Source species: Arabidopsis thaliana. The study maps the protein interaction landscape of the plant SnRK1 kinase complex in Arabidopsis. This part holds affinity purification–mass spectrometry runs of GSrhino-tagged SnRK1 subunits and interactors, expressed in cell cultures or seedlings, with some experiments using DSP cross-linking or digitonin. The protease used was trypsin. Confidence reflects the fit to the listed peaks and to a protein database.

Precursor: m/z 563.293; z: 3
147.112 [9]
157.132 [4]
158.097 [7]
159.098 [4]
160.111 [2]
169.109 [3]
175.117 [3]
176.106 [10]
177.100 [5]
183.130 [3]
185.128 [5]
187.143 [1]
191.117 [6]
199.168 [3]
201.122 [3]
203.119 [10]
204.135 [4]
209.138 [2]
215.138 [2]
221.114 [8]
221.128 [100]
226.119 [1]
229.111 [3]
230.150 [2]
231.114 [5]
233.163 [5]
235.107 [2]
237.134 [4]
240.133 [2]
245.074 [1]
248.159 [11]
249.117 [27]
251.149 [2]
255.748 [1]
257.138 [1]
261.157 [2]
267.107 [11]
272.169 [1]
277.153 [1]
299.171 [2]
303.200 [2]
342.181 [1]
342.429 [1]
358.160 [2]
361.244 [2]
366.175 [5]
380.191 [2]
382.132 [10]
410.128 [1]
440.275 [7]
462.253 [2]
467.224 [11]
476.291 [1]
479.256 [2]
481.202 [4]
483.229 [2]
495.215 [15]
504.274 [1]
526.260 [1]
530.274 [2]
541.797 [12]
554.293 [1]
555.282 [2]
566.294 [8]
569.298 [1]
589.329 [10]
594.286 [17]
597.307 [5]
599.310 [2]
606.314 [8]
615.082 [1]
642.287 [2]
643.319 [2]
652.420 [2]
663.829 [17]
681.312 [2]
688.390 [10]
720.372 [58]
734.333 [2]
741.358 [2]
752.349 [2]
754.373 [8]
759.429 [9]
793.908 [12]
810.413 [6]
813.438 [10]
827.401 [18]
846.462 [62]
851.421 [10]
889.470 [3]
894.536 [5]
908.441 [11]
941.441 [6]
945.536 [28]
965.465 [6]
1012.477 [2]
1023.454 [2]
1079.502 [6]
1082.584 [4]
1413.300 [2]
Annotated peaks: 147.112 [y1], 248.159 [y2], 361.244 [y3], 589.329 [y5], 688.390 [y6], 759.429 [y7], 846.462 [y8], 945.536 [y9], 1082.584 [y10], 541.797 [y10^2], 606.314 [y11^2], 663.829 [y12^2], 720.372 [y13^2], 793.908 [y14^2], 249.117 [b2], 230.150 [y2-H2O], 597.307 [y11-H2O^2], 231.114 [b2-H2O], 221.128 [a2], 187.143 [int LT-CO], 209.138 [int HV-CO], 215.138 [int LT], 233.163 [int FL-CO], 237.134 [int HV], 245.074 [int DE], 261.157 [int FL], 267.107 [int EH], 358.160 [int LDE], 366.175 [int EHV], 382.132 [int DEH], 481.202 [int DEHV], 495.215 [int LDEH]
Putative peptide: TFLDEHVSAVNNLTK - very high, 99%
Mods: none
Chemical formula: C74H118N20O25
Bonds covered: 13 of 14
Observed mass: 1686.857 Da